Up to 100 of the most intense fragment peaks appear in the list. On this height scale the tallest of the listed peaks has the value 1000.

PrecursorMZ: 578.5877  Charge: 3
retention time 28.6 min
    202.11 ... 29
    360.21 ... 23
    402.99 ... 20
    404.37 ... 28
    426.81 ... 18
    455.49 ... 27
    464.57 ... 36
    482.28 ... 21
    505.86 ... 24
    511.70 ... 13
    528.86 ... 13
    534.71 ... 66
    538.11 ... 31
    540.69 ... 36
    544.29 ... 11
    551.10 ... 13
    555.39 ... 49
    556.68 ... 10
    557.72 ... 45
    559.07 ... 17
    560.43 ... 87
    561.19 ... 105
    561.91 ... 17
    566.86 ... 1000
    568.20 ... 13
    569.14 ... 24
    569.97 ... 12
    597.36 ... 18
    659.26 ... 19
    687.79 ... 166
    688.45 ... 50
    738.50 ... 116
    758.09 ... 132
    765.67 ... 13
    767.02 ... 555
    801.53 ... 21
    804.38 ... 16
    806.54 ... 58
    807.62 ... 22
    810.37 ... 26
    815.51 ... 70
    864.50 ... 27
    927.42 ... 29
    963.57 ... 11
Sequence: NSGTGC[Carbamidomethyl]GHVGPIN[Deamidated]C[Carbamidomethyl]FR
Chance of being right: 98%
Modifications: carbamidomethylation on C6, deamidation on N13 and carbamidomethylation on C14
Calculated mass: 1732.7410 Da
Precursor mass error: +0.2 ppm
Intensity explained: 44%
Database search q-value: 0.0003
Order not shown by the fragments: G5-H8, P11-R16
What each peak is: y14++ 767.02; y12++ 687.79; y14-H2O++ 758.09; y13++ 738.50; b12-NH3++ 561.19; b12-H2O++ 560.43; b10++ 464.57; b2 202.11; b10 927.42; y6++ 404.37; y7 864.50; y15++ 810.37; b4 360.21; y15-H2O++ 801.53; y8 963.57

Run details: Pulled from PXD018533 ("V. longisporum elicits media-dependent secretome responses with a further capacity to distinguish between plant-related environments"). The origin of the sample is Verticillium longisporum. Sample conditions: strain: Vl43; material: culture supernatant (exoproteome); medium: simulated xylem medium; time: 4 days in test medium after 4 days pre-culture. The proteins were cleaved with trypsin. The instrument was LTQ Orbitrap Velos, and the fragmentation method was CID. Expect fragment mass errors of up to 0.5 m/z.